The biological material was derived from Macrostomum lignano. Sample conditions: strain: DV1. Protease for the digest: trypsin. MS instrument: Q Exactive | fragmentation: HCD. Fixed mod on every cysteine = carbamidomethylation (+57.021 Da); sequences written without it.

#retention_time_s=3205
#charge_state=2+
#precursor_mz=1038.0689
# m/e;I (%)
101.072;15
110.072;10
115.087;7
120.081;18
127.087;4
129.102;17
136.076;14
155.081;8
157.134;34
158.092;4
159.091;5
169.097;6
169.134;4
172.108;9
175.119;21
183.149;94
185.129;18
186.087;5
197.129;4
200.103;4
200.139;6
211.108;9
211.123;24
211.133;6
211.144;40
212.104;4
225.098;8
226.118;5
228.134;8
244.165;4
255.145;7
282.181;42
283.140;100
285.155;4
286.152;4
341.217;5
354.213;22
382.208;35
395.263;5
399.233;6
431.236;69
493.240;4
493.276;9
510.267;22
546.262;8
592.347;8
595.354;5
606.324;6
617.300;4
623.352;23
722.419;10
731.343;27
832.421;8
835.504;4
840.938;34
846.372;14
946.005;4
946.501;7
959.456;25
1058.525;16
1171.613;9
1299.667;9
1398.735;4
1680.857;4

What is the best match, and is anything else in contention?
1. AIPLPGQVQLVLDNADGAQR (prob. 99%)

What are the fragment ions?
283.140 internal-PGQ, 431.236 y4, 282.181 b3, 382.208 internal-PGQV, 157.134 a2, 840.938 y16^2, 731.343 y7, 959.456 y9, 623.352 internal-PGQVQL, 510.267 internal-PGQVQ, 175.119 y1, 185.129 b2, 1058.525 y10, 101.072 imm(Q), 846.372 y8, 1299.667 y12, 1171.613 y11, 493.276 internal-PLPGQ, 546.262 y5, 592.347 internal-PLPGQV, 832.421 y16-NH3^2, 946.501 y18^2 iso1, 395.263 b4, 341.217 internal-VQL, 1680.857 y16, 158.092 y1-NH3, 1398.735 y13, 285.155 internal-GQV, 617.300 y6, 946.005 y18^2, 286.152 y2-NH3

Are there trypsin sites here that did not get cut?
Missed cleavages: none.

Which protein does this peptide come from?
non-specific serine/threonine protein kinase (BOX15_Mlig034205g3, A0A267EX76), residues 1479 to 1498; number of other genes with the same peptide: 4.